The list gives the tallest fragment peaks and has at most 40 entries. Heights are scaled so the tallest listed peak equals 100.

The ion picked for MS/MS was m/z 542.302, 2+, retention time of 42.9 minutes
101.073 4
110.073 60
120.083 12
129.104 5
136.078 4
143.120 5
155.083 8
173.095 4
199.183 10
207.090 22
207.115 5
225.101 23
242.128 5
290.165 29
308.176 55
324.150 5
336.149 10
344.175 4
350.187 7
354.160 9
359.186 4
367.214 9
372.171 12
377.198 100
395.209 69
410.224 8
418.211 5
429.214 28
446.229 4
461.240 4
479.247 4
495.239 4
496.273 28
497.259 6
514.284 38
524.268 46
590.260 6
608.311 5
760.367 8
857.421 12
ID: IIPGLGDAGDR [70%]
Precursor neutral mass: 1082.589 Da
Peak identities:
- a2, 199.183
- y8-NH3++, 372.171
- y4, 418.211
- y9++, 429.214
- y6, 590.260
- y8, 760.367
- y9, 857.421

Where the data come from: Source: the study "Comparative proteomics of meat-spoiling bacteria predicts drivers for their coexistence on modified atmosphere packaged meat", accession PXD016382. The sample was digested using trypsin. Acquired on Q Exactive HF-X with HCD.